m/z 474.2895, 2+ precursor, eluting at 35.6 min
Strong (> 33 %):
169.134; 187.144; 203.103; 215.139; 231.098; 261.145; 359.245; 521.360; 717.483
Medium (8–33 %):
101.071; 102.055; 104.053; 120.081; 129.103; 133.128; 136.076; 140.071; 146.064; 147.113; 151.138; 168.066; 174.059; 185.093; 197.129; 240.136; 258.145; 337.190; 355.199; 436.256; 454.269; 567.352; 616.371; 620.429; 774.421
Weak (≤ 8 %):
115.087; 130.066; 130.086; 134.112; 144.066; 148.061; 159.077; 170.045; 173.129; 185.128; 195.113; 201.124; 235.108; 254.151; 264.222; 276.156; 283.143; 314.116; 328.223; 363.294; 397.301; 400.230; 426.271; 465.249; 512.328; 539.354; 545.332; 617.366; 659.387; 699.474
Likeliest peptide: TEPVGTVLK(+4)
Posterior probability: 99%
Other possibilities: -
PTMs: a SILAC label on K9 | Monoisotopic mass: 946.5637 Da | Error: +0.8 ppm | Bond coverage: 6 of 8 | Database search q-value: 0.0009 | Neutral mass: 946.564 Da | Order taken from the database: T1-E2, G5-T6
Matched peaks:
151.138,y1
264.222,y2
363.294,y3
521.360,y5
620.429,y6
717.483,y7
359.245,y7(2+)
231.098,b2
133.128,y1-H2O
134.112,y1-NH3
699.474,y7-H2O
203.103,a2
240.136,int(VGT-H2O)
254.151,int(PVG)
258.145,int(VGT)
355.199,int(PVGT)
454.269,int(PVGTV)
567.352,int(PVGTVL)
102.055,E immonium

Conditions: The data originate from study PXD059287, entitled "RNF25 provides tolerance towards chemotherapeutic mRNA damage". Organism of origin: Homo sapiens. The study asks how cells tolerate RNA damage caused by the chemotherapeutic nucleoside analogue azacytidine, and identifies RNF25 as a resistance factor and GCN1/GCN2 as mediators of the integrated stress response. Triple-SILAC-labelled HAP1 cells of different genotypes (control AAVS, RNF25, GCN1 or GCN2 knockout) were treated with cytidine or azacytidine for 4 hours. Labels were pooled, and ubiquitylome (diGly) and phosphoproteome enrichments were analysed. Experimental condition: strain: HAP1; material: cells; dose: 5 µM; time: 4 hours; extract: diGly (ubiquitin remnant) peptide enrichment. Peptides were generated by digestion with trypsin. Precursors were fragmented using HCD; instrument: Q Exactive Plus.